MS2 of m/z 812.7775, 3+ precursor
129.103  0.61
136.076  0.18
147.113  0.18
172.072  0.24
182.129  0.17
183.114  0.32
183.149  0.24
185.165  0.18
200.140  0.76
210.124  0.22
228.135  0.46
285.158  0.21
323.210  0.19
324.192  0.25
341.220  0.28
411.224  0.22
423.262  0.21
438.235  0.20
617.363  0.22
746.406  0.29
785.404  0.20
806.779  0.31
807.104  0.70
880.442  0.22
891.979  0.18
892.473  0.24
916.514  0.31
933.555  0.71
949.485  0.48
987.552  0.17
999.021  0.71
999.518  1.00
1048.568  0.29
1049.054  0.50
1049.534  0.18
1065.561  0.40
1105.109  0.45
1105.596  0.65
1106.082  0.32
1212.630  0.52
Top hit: QVLVVDTLDQIFGKLEAEGYAK, very likely
Mods: none; Molecular formula: C111H178N26O35; Precursor error: +6.5 ppm; Share of listed intensity explained: 64%; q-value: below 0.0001; Source protein: Small ribosomal subunit protein eS24 (rps24e, P61193); Protein positions: 48-69; Protein's organism: Methanococcus maripaludis; Measured neutral mass: 2435.311 Da; Residues whose order the peaks leave open: Q1-V2, T7-I11, G13-K14, L15-E18, G19-A21
Ion assignments: y18++ iso1 = 999.518; a2 = 200.140; y18++ = 999.021; p-NH3+++ = 807.104; y1-H2O = 129.103; y11 = 1212.630; y17++ = 949.485; b2 = 228.135; y20++ = 1105.109; y10 = 1065.561; p-H2O+++ = 806.779; y19++ = 1048.568; b3 = 341.220; b3-NH3 = 324.192; y16++ iso1 = 892.473; y8 = 880.442; b2-H2O = 210.124; b4-NH3 = 423.262; y4 = 438.235; b3-H2O = 323.210; Imm-Y = 136.076; y16++ = 891.979; y1 = 147.113

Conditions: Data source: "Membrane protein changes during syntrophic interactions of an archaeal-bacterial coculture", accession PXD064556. Species listed for the study: Nitratidesulfovibrio vulgaris str. Hildenborough and Methanococcus maripaludis S2. The sample: treatment: monoculture; material: whole cells; medium: CCMA medium, anaerobic, 37 °C; time: stationary phase. The digestion used trypsin. The peptide ions were fragmented by HCD; the mass spectrometer was Orbitrap Exploris 480.